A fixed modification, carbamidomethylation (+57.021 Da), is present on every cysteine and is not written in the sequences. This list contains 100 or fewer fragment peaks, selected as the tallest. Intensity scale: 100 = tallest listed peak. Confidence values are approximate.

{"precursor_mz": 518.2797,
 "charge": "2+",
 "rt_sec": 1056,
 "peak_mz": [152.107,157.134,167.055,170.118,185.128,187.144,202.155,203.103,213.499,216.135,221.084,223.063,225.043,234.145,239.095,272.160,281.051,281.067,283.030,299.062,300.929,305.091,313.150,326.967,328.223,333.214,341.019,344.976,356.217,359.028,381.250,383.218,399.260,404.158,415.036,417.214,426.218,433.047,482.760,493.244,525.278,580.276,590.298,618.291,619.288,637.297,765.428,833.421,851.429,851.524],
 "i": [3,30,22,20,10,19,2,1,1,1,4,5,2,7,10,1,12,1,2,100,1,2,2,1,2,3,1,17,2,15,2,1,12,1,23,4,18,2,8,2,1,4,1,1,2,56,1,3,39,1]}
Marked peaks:
234.145 y2 +SK
333.214 y3 +V
493.244 y4 +C
580.276 y5 +S
637.297 y6 +G
851.429 y7 +K[+86.0368]
426.218 y7 2+
482.760 y8 2+ +L
185.128 b2 +AL
399.260 b3 +K[+86.0368]
272.160 b5 2+ +GS
216.135 y2-H2O
619.288 y6-H2O
833.421 y7-H2O
417.214 y7-H2O 2+
381.250 b3-H2O
157.134 a2
305.091 int. GSC
328.223 int. LK[+86.0368]
404.158 int. GSCV
Peptide call: ALK[+86.0368]GSCVSK, probability 90%
Monoisotopic mass: 1034.5430 Da
Mass error: +1.8 ppm
Explained intensity: 43%
Bond coverage: 7 of 8
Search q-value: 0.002
Observed mass: 1034.545 Da

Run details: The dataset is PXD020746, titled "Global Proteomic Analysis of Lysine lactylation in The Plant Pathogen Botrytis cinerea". Sample details: organism: Botrytis cinerea; strain: B05.10; material: mycelium; genotype: wild type; medium: YEPD; extract: anti-lactyllysine enriched tryptic peptides. Digestion protease: trypsin. Mass spectrometer Q Exactive HF, fragmentation HCD.